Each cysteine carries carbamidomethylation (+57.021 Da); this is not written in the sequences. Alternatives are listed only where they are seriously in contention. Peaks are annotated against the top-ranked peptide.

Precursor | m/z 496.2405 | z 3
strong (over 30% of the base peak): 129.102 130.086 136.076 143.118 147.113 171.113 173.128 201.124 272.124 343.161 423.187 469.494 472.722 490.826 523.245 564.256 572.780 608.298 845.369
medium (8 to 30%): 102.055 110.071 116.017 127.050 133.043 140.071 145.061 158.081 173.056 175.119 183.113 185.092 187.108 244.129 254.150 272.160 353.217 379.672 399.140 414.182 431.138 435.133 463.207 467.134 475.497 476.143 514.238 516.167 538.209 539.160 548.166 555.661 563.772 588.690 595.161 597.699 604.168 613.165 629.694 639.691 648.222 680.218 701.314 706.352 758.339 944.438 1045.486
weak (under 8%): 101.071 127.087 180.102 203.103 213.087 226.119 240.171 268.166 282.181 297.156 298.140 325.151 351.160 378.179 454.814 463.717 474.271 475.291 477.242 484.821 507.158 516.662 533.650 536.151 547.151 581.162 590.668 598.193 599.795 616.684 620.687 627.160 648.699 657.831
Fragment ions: y1 +R = 175.119, y3 +CQ = 463.207, y4 +T = 564.256, y5 +H = 701.314, y5²⁺ = 351.160, y6 +G = 758.339, y6²⁺ = 379.672, y7 +S = 845.369, y7²⁺ = 423.187, y8 +V = 944.438, y8²⁺ = 472.722, y9 +T = 1045.486, y9²⁺ = 523.245, y10²⁺ +V = 572.780, y11²⁺ +A = 608.298, y12²⁺ +V = 657.831, b2 +GD = 173.056, b3 +V = 272.124, b4 +A = 343.161, y7-H2O²⁺ = 414.182, y8-H2O²⁺ = 463.717, y9-H2O²⁺ = 514.238, y10-H2O²⁺ = 563.772, b4-H2O = 325.151, a2 = 145.061, a3 = 244.129, internal-VA-CO = 143.118, internal-VA = 171.113, internal-VT-CO = 173.128, internal-VT-H2O = 183.113, internal-VS = 187.108, internal-VT = 201.124, internal-AVT-H2O = 254.150, internal-AVT = 272.160, imm Q = 101.071, imm H = 110.071, imm C(cam) = 133.043
Candidates:
- GDVAVTVSGHTCQR (firm, 99%)
PTMs: only the fixed ones
Elemental formula: C59H99N21O22S
Calculated mass: 1485.6994 Da
Mass error: +0.2 ppm
Matched intensity: 53%
Cleavages seen: 11 of 13
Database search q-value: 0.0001
Protein's organism: Macaca mulatta
Order not fixed by the main ion series: G1-D2, C12-Q13

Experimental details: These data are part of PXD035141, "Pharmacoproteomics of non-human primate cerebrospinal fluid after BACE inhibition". Sample species: Macaca mulatta. Proteolysis was carried out with trypsin. The measurements used Q Exactive as the mass spectrometer and HCD for fragmentation.